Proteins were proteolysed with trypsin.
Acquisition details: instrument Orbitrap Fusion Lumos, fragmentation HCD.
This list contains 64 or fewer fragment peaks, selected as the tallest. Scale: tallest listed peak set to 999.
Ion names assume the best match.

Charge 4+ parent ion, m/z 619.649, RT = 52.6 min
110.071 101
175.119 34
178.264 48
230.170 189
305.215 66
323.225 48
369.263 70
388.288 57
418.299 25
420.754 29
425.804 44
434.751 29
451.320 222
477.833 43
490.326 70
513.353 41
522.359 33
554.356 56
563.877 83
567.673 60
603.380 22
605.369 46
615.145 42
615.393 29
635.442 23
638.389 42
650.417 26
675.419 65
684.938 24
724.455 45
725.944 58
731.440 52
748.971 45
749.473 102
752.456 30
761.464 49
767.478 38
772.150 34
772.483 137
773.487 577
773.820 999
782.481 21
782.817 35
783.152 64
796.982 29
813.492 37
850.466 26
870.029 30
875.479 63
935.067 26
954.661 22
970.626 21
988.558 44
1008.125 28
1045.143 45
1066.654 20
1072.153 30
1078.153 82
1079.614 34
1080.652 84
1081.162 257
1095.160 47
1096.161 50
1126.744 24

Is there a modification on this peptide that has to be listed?
Yes, the peptide bears a TMTpro tag on the N-terminus, a TMTpro tag on K1, a TMTpro tag on K10 and a TMTpro tag on K11.

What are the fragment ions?
451.32 [y1]; 954.66 [y3]; 477.83 [y3++]; 513.35 [y4++]; 1126.74 [y5]; 563.88 [y5++]; 684.94 [y7++]; 748.97 [y8++]; 813.49 [y9++]; 870.03 [y10++]; 369.26 [b1++]; 425.80 [b2++]; 490.33 [b3++]; 554.36 [b4++]; 675.42 [b6++]; 725.94 [b7++]; 761.46 [b8++]; 796.98 [b9++]; 752.46 [b8-H2O++]; 615.15 [precursor-H2O++++]; 615.39 [precursor-NH3++++]; 305.22 [cleaved tag]

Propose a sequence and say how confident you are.
[TMTpro]-K[TMTpro]IEQELTAAK[TMTpro]K[TMTpro], probability 99%

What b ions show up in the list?
b1, b2, b3, b4, b6, b7, b8 and b9.